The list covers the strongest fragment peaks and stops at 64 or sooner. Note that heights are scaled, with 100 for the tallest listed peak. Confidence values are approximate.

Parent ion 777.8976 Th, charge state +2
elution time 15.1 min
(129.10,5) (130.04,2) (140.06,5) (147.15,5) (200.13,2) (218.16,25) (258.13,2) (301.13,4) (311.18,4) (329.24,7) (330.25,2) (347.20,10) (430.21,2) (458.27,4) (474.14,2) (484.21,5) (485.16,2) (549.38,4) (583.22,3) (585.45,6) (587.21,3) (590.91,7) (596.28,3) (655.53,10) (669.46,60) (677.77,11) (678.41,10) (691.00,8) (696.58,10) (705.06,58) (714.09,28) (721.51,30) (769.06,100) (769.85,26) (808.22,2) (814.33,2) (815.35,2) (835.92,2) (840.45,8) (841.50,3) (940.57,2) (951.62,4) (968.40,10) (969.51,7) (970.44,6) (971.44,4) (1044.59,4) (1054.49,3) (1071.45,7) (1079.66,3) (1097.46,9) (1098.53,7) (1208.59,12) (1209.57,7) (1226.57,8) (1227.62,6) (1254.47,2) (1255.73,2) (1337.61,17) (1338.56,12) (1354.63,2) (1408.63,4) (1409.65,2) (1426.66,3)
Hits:
1. LSQEEQVRTHEAK	almost certain
Precursor error: +0.6 ppm; Explained intensity: 75%; Backbone bonds with an ion: 12 of 12; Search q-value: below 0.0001; Protein: PH and SEC7 domain-containing protein 1 (Psd, Q5DTT2); Protein positions: 898-910; Protein's organism: Mus musculus; Precursor neutral mass: 1553.781 Da
Interpreted peaks:
769.06  p-H2O^2+
669.46  b11^2+
705.06  b12^2+
721.51  y12^2+
218.16  y2
1337.61  b11
1208.59  b10
1338.56  b11 M+1
677.77  y11^2+
347.20  y3
968.40  y8
1097.46  y9
1226.57  y10
840.45  y7
1098.53  y9 M+1
969.51  y8 M+1
1071.45  b9
1227.62  y10 M+1
970.44  b8
585.45  y5
147.15  y1
484.21  y4
129.10  y1-H2O
1408.63  b12
311.18  b3-H2O
301.13  a3
971.44  b8 M+1
458.27  b4
549.38  y9^2+
1054.49  b9-NH3
587.21  b5
1079.66  y9-H2O
841.50  y7 M+1
1409.65  b12 M+1
814.33  b7
200.13  y2-H2O
430.21  a4
1354.63  y11

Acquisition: Sample organism: Mus musculus. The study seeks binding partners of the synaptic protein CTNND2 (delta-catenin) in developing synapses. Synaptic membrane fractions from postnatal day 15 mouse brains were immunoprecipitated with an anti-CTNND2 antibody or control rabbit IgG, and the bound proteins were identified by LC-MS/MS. Sample conditions: strain: Swiss; material: brain synaptic membrane fraction; time: postnatal day 15. Digestion enzyme: trypsin. The mass spectrometer used was Orbitrap Fusion, with HCD as the fragmentation method. MS2 resolution: low (0.5 m/z tolerance).